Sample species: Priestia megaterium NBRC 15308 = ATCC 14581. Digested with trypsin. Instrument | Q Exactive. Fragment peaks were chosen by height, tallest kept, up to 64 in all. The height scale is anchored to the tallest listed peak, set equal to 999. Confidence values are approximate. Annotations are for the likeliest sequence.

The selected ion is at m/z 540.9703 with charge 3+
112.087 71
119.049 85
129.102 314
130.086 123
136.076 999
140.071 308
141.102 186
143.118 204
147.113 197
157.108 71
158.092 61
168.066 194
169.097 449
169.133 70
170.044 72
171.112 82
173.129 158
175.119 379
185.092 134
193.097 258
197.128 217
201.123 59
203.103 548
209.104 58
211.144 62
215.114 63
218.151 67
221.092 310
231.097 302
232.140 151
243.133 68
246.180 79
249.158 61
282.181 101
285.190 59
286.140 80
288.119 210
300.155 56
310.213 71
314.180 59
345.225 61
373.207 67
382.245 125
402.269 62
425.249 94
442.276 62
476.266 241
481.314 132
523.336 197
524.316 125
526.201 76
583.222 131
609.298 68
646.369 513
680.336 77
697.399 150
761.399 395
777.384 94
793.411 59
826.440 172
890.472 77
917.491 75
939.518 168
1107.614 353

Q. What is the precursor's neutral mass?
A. Taking the proton mass 1.00728 off the m/z and then multiplying by 3 gives 1619.889 Da.

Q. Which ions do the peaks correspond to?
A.
| m/z | ion |
|---|---|
| 147.113 | y1 |
| 218.151 | y2 |
| 402.269 | y4 |
| 697.399 | y7 |
| 826.440 | y8 |
| 939.518 | y9 |
| 1107.614 | y11 |
| 231.097 | b2 |
| 288.119 | b3 |
| 129.102 | y1-H2O |
| 130.086 | y1-NH3 |
| 201.123 | y2-NH3 |
| 203.103 | a2 |
| 282.181 | IPA internal |
| 300.155 | EGI internal |

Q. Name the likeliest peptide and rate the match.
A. TEGIIPAIESAHALAK (high, 99%)
Likely co-fragmented peptide: YGVDGIMIGR [z=2] - y1 175.119, b2 221.092, y2 232.140, y3 345.225, y4 476.266, y6 646.369, y7 761.399, y9 917.491